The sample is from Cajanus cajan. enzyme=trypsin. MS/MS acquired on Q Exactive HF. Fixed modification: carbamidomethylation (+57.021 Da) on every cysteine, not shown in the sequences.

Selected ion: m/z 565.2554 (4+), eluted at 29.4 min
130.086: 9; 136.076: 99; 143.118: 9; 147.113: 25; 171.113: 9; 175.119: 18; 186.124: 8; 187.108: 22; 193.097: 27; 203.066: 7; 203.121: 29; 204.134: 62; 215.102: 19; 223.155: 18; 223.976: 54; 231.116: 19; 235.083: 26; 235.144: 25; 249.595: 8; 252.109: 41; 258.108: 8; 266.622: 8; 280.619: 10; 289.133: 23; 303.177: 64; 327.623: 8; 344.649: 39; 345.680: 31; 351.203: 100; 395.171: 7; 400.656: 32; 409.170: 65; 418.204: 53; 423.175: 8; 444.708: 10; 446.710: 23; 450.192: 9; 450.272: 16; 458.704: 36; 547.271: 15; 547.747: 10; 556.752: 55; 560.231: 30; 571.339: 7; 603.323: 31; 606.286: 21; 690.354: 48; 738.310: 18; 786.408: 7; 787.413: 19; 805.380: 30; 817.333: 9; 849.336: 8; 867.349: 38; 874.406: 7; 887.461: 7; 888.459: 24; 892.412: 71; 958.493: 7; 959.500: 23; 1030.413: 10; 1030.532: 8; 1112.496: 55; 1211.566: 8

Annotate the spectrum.
imm Y 136.076
y_9 892.412
b_7++ 409.170
y_3 303.177
y_11 1112.496
y_11++ 556.752
y_4 418.204
y_7 690.354
b_2 252.109
b_6++ 344.649
b_8++ 458.704
b_7-NH3++ 400.656
y_7++ 345.680
y_6 603.323
y_8 805.380
b_5 560.231
internal-VM-CO 203.121
b_2-NH3 235.083
y_9++ 446.710
y_12++ 606.286
internal-VM 231.116
y_1 175.119
b_9-NH3 1030.413
y_11-H2O++ 547.747
b_5++ 280.619
b_8-NH3++ 450.192
b_7 817.333
internal-QE 258.108
internal-GK 186.124
y_12 1211.566
b_4 423.175
y_9-H2O 874.406
internal-SD 203.066

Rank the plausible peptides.
- NHNGHQEVMVGYSDSGKDAGR	99%

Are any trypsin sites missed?
Missed sites: 1, after K17.

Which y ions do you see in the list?
y1, y3, y4, y6, y7, y8, y9, y11 and y12.

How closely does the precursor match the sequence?
Compared with the calculated m/z (565.2555), the error amounts to -0.2 ppm.

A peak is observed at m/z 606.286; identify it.
It is y_12++ at m/z 606.286: the last 12 residues (VGYSDSGKDAGR), charge 2+.